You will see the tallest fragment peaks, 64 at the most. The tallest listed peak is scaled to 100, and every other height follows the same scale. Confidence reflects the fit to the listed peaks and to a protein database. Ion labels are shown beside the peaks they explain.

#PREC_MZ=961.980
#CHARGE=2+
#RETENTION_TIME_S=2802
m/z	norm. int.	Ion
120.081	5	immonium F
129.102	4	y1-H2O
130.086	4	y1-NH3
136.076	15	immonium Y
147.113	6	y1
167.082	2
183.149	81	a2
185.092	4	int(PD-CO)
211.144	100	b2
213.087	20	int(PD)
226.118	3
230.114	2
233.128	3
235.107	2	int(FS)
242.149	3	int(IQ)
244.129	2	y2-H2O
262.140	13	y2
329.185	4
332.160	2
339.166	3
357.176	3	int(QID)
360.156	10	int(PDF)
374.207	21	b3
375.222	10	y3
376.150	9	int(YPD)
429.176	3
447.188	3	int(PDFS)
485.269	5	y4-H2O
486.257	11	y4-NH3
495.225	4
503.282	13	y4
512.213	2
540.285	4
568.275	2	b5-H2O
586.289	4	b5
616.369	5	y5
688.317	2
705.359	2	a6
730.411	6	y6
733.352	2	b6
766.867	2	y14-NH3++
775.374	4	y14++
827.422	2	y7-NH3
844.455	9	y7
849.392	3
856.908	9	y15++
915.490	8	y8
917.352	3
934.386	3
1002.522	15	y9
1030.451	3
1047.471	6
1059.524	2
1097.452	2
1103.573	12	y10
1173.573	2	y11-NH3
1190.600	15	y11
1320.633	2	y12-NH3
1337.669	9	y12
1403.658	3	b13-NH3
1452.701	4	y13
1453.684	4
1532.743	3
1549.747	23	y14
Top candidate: PLYPDFSTSANNIQIDK - 0.99
Modified residues: none
Formula: C86H131N21O29
Calculated mass: 1921.9422 Da
Matched intensity: 89%
Cleavages seen: 15 of 16
Protein: N-acetylgalactosamine kinase (GALK2, Q01415)
Residues: 86-102
Protein's organism: Homo sapiens
Precursor neutral mass: 1921.945 Da
Order not fixed by the main ion series: P1-L2

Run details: The sample analysed here came from Homo sapiens. Fragmentation technique: HCD.